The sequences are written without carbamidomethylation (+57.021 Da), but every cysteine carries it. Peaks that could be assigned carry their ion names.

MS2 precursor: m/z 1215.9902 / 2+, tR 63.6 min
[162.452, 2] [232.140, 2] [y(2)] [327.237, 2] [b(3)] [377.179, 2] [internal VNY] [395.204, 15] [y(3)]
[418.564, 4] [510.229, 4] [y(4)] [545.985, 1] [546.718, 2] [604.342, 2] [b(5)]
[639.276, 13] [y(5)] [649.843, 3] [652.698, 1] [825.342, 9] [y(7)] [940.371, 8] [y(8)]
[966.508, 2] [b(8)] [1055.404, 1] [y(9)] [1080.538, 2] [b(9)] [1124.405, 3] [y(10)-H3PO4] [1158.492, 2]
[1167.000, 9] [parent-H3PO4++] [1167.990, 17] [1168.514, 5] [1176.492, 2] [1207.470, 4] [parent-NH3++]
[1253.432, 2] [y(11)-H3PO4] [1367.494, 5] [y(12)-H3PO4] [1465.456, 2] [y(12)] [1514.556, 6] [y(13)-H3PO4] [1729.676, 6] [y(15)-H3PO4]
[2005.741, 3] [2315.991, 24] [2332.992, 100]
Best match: KVVNYSQFNES[Phospho]DDADEDYGR
Est. probability: 99%
PTMs: phosphorylation on S11; Monoisotopic mass: 2429.9649 Da; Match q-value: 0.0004; Measured neutral mass: 2429.966 Da; Residues whose order the peaks leave open: K1-V3, N4-Y5, S6-F8, E10-S11, A14-D15, G19-R20

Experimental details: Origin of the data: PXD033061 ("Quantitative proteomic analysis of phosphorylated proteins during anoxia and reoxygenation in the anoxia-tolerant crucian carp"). The biological material was derived from Carassius carassius. Sample details: material: brain; extract: phosphopeptides (TiO2 enrichment). Digestion enzyme: trypsin. Mass spectrometer used: Q Exactive.